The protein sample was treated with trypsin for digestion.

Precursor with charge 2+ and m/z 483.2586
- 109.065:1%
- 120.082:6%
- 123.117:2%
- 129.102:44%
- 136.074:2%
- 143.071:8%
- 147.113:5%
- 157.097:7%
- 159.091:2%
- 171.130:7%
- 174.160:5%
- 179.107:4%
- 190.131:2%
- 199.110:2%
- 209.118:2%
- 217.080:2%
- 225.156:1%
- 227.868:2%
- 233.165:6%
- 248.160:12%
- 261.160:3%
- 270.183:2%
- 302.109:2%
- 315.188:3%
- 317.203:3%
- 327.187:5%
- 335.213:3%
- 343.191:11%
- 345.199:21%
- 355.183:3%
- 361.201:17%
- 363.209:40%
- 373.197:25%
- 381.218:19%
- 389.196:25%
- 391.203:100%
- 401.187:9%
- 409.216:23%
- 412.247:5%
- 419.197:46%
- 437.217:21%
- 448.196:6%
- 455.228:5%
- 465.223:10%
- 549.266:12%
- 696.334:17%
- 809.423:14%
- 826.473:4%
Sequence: GVLFWDTK
Estimated confidence: 0.98
Modifications: none; Chemical formula: C47H68N10O12; Monoisotopic mass: 964.5018 Da; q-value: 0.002; Order not shown by the fragments: G1-V2, W5-D6
Peak annotations:
- 147.113: y1
- 248.160: y2
- 549.266: y4
- 696.334: y5
- 809.423: y6
- 157.097: b2
- 270.183: b3
- 129.102: a2
- 120.082: imm(F)
- 159.091: imm(W)